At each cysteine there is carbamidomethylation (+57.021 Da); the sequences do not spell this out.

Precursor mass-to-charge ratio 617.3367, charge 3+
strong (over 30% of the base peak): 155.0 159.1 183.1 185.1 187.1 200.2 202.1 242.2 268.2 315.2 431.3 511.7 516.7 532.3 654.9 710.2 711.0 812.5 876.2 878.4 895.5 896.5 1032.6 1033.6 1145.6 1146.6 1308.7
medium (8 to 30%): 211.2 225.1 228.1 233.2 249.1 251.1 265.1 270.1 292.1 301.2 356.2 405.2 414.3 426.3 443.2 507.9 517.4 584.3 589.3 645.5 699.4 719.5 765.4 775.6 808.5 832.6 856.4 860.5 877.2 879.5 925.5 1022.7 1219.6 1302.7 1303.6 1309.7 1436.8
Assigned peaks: 155.0: y1, 268.2: y2, 431.3: y3, 532.3: y4, 645.5: y5, 808.5: y6, 405.2: y6 2+, 895.5: y7, 1032.6: y8, 516.7: y8 2+, 1145.6: y9, 1308.7: y10, 654.9: y10 2+, 1436.8: y11, 775.6: y12 2+, 832.6: y13 2+, 876.2: y14 2+, 584.3: y14 3+, 187.1: b2, 301.2: b3, 414.3: b4, 507.9: y8-H2O 2+, 159.1: a2, 710.2: b12 2+ or y11-H2O 2+, 896.5: y7 M+1, 1033.6: y8 M+1, 1146.6: y9 M+1, 1309.7: y10 M+1
Candidate: VSNLQYLHSYLTYIK(+8.01)
Probability: 99%
Modifications: a heavy SILAC label on K15
Monoisotopic mass: 1848.9865 Da
Intensity explained: 54%
Protein match: Signal recognition particle subunit SRP68 (SRP68, Q9UHB9)
Organism: Homo sapiens
Neutral mass: 1848.988 Da
Residues the ladder does not order: none

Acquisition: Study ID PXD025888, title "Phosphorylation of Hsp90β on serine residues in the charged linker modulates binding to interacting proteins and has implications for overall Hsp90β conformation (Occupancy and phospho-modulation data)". The specimen is from Homo sapiens. The spectra were recorded on Orbitrap Fusion. Fragments were measured at unit resolution, so match them within 0.5 m/z.